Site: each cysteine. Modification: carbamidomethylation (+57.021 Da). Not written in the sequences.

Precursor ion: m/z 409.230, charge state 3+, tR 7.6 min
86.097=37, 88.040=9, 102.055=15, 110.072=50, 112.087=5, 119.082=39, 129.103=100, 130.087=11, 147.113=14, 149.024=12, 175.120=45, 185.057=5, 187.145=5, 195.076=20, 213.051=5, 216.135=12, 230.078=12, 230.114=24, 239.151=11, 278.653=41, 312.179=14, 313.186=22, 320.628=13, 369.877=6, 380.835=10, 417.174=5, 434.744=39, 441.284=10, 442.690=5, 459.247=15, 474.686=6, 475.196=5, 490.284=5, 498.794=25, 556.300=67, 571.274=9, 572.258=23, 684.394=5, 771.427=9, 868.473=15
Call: TQKPSKPFHR (0.90)
Mods: none
Elemental formula: C55H88N18O14
Calculated mass: 1224.6727 Da
Intensity explained: 51%
Protein's organism: Homo sapiens
Observed mass: 1224.668 Da
Peak annotations:
y4	556.300
imm. H	110.072
y1	175.120
y4++	278.653
y7++	434.744
y8++	498.794
b2	230.114
internal KPS	313.186
y3	459.247
y7	868.473
y2	312.179
internal SK	216.135
internal KPSK	441.284
y6	771.427
imm. R-NH3	112.087
y5	684.394

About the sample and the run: Sample organism: Homo sapiens. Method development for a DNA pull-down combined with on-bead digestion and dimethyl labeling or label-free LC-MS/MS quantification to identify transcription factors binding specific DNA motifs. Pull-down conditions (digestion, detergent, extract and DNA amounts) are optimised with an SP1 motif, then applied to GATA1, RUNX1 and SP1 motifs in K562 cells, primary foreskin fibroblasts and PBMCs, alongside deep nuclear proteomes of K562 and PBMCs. Recorded for this sample: treatment: SP1 motif DNA; method: label-free; digestion: trypsin and LysC. The enzyme used for digestion was trypsin. Fragmentation technique: HCD.